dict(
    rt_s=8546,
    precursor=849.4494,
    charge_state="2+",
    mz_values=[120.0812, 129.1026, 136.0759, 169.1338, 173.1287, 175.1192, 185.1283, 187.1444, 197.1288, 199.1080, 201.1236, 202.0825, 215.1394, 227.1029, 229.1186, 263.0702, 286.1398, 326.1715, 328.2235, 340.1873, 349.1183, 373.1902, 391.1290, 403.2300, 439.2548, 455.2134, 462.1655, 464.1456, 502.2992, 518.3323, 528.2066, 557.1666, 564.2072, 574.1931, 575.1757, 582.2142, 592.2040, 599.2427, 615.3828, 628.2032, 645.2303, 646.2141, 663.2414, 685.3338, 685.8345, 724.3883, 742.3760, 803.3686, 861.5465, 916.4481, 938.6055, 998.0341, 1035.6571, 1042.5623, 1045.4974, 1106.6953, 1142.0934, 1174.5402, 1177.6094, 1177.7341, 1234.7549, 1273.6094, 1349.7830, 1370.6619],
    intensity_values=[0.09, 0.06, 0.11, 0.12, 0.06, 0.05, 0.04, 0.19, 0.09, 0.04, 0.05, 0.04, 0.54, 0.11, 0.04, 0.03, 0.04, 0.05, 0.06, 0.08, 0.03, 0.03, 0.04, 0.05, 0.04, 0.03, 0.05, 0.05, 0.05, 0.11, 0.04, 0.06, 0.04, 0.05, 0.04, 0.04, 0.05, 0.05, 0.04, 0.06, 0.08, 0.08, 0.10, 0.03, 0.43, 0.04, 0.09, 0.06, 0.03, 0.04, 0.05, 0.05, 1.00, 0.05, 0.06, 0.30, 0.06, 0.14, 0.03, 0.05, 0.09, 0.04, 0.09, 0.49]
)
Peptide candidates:
1. SNM(ox)DGAAPPLLLVLDR (0.99)
Mods: oxidation on M3 | Formula: C73H124N20O24S | Calculated monoisotopic mass: 1696.8818 Da | Error: +1.4 ppm | Precursor neutral mass: 1696.884 Da
Peak annotations: y1 175.1192, b2 202.0825, b3 349.1183, M(ox)DGA internal 391.1290, y3 403.2300, b4 464.1456, y4 502.2992, y9(2+) 518.3323, b6-CH4SO 528.2066, a6 564.2072, b6-H2O 574.1931, b6-NH3 575.1757, b6 592.2040, b7-CH4SO 599.2427, y5 615.3828, b7-H2O 645.2303, b7-NH3 646.2141, b7 663.2414, y8 938.6055, y9 1035.6571, y10 1106.6953, y11 1177.7341, y12 1234.7549, y13 1349.7830

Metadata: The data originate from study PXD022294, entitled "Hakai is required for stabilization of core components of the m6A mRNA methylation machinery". The sample analysed here came from Drosophila melanogaster. Experimental condition: strain: S2R+; material: cells; silac mix: Hakai knockdown (heavy) vs lacZ control knockdown (light), forward. The peptides come from proteins digested with trypsin. Spectra were recorded on Q Exactive Plus using HCD fragmentation.